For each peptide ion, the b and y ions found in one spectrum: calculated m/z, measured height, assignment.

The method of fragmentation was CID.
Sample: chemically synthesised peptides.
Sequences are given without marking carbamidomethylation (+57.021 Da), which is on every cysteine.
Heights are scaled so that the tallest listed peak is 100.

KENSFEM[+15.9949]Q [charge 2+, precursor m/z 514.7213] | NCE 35
mz[147.076]=7 [y1], mz[230.114]=4 [b4(2+)],
mz[258.145]=8 [b2], mz[294.112]=53 [y2],
mz[303.648]=3 [b5(2+)], mz[368.169]=12 [b6(2+)],
mz[372.188]=18 [b3], mz[423.154]=35 [y3],
mz[441.687]=42 [b7(2+)], mz[459.220]=26 [b4],
mz[570.223]=28 [y4], mz[606.288]=56 [b5],
mz[657.255]=24 [y5], mz[735.331]=74 [b6],
mz[771.298]=14 [y6], mz[882.366]=100 [b7],
mz[900.340]=3 [y7]

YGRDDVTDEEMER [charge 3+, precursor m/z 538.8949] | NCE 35
mz[175.119]=23 [y1], mz[189.100]=5 [b3(2+)],
mz[221.092]=5 [b2], mz[246.614]=5 [b4(2+)],
mz[282.626]=5 [y4(2+)], mz[304.162]=32 [y2],
mz[347.147]=9 [y5(2+)], mz[353.661]=11 [b6(2+)],
mz[404.661]=68 [y6(2+)], mz[435.202]=75 [y3],
mz[455.185]=64 [y7(2+)], mz[461.699]=100 [b8(2+)],
mz[492.220]=7 [b4], mz[504.719]=18 [y8(2+)],
mz[526.220]=93 [b9(2+)], mz[562.232]=2 [y9(2+)],
mz[564.245]=80 [y4], mz[590.741]=55 [b10(2+)],
mz[607.247]=16 [b5], mz[619.746]=7 [y10(2+)],
mz[656.262]=16 [b11(2+)], mz[693.287]=64 [y5],
mz[697.796]=5 [y11(2+)], mz[706.315]=64 [b6],
mz[720.783]=11 [b12(2+)], mz[726.307]=5 [y12(2+)],
mz[807.363]=36 [b7], mz[808.314]=82 [y6],
mz[909.362]=23 [y7], mz[922.390]=18 [b8],
mz[1051.433]=7 [b9]

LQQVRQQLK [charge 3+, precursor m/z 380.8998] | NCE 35
mz[130.602]=4 [y2(2+)], mz[147.113]=2 [y1],
mz[242.150]=17 [b2], mz[313.193]=1 [b5(2+)],
mz[336.711]=4 [y5(2+)], mz[386.245]=4 [y6(2+)],
mz[441.251]=6 [b7(2+)], mz[450.275]=98 [y7(2+)],
mz[469.277]=1 [b4], mz[497.793]=4 [b8(2+)],
mz[514.304]=100 [y8(2+)]

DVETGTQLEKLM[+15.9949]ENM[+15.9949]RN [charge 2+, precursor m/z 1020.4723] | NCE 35
mz[550.240]=10 [y4], mz[826.318]=30 [y6],
mz[844.405]=10 [b8], mz[848.903]=50 [y14(2+)],
mz[913.425]=20 [y15(2+)], mz[939.402]=40 [y7],
mz[954.445]=90 [b16(2+)], mz[962.959]=100 [y16(2+)],
mz[973.447]=20 [b9], mz[1067.497]=30 [y8],
mz[1196.540]=30 [y9], mz[1214.626]=20 [b11],
mz[1309.624]=10 [y10]

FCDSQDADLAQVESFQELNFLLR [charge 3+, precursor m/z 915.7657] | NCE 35
mz[288.203]=47 [y2], mz[308.106]=1 [b2],
mz[331.703]=4 [y5(2+)], mz[401.287]=34 [y3],
mz[423.133]=8 [b3], mz[452.766]=5 [y7(2+)],
mz[510.165]=10 [b4], mz[516.795]=4 [y8(2+)],
mz[548.355]=68 [y4], mz[590.330]=8 [y9(2+)],
mz[633.846]=10 [y10(2+)], mz[638.224]=21 [b5],
mz[662.398]=100 [y5], mz[698.367]=10 [y11(2+)],
mz[747.901]=30 [y12(2+)], mz[753.251]=25 [b6],
mz[775.482]=73 [y6], mz[811.930]=38 [y13(2+)],
mz[824.288]=53 [b7], mz[847.449]=25 [y14(2+)],
mz[903.991]=67 [y15(2+)], mz[904.525]=68 [y7],
mz[939.315]=40 [b8], mz[961.505]=27 [y16(2+)],
mz[997.023]=11 [y17(2+)], mz[1032.584]=52 [y8],
mz[1052.399]=74 [b9], mz[1054.537]=14 [y18(2+)],
mz[1118.566]=7 [y19(2+)], mz[1123.436]=71 [b10],
mz[1162.082]=12 [y20(2+)], mz[1179.652]=27 [y9],
mz[1219.595]=8 [y21(2+)], mz[1251.495]=70 [b11],
mz[1266.684]=34 [y10], mz[1299.611]=16 [y22(2+)],
mz[1350.563]=36 [b12], mz[1395.727]=32 [y11],
mz[1479.606]=32 [b13], mz[1494.795]=1 [y12],
mz[1566.638]=5 [b14], mz[1713.706]=5 [b15]

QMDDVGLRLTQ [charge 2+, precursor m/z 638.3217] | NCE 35
mz[248.124]=7 [y2], mz[260.106]=2 [b2],
mz[361.208]=5 [y3], mz[375.133]=2 [b3],
mz[490.160]=3 [b4], mz[508.772]=1 [y9(2+)],
mz[514.763]=2 [b9(2+)], mz[517.309]=26 [y4],
mz[565.287]=13 [b10(2+)], mz[574.292]=1 [y10(2+)],
mz[589.229]=11 [b5], mz[630.393]=100 [y5],
mz[687.415]=66 [y6], mz[759.334]=6 [b7],
mz[786.483]=11 [y7], mz[901.510]=7 [y8],
mz[915.435]=7 [b8], mz[1016.537]=12 [y9],
mz[1028.519]=9 [b9], mz[1129.567]=15 [b10]

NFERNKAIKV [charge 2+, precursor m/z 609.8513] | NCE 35
mz[246.181]=8 [y2], mz[262.119]=2 [b2],
mz[359.265]=3 [y3], mz[391.161]=4 [b3],
mz[395.204]=2 [b6(2+)], mz[414.774]=3 [y7(2+)],
mz[430.302]=7 [y4], mz[479.296]=6 [y8(2+)],
mz[487.264]=11 [b8(2+)], mz[547.262]=3 [b4],
mz[551.312]=100 [b9(2+)], mz[552.830]=5 [y9(2+)],
mz[558.397]=3 [y5], mz[789.400]=8 [b6],
mz[828.541]=3 [y7], mz[860.437]=12 [b7],
mz[957.584]=4 [y8], mz[973.521]=39 [b8]

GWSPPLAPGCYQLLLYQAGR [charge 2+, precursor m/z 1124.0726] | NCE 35
mz[431.236]=1 [y4], mz[594.299]=4 [y5],
mz[638.330]=2 [b6], mz[707.383]=4 [y6],
mz[709.367]=17 [b7], mz[769.893]=2 [y13(2+)],
mz[805.411]=2 [y14(2+)], mz[820.468]=2 [y7],
mz[910.480]=2 [y16(2+)], mz[933.552]=1 [y8],
mz[959.006]=100 [y17(2+)], mz[1002.522]=18 [y18(2+)],
mz[1061.610]=2 [y9], mz[1427.678]=2 [b13],
mz[1538.778]=45 [y13], mz[1540.762]=15 [b14],
mz[1609.816]=6 [y14], mz[1653.846]=1 [b15]

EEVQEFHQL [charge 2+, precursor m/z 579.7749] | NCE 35
mz[259.092]=10 [b2], mz[260.160]=4 [y2],
mz[358.161]=7 [b3], mz[397.219]=65 [y3],
mz[401.198]=22 [y6(2+)], mz[450.732]=36 [y7(2+)],
mz[486.219]=4 [b4], mz[514.228]=8 [b8(2+)],
mz[544.288]=70 [y4], mz[615.262]=8 [b5],
mz[673.330]=100 [y5], mz[762.330]=10 [b6],
mz[801.389]=39 [y6], mz[899.389]=2 [b7],
mz[900.457]=19 [y7]

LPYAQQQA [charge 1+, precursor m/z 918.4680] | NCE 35
mz[346.172]=7 [y3], mz[374.207]=6 [b3],
mz[445.245]=8 [b4], mz[474.231]=8 [y4],
mz[545.268]=22 [y5], mz[573.303]=54 [b5],
mz[701.362]=82 [b6], mz[708.331]=8 [y6],
mz[805.384]=34 [y7], mz[829.420]=100 [b7]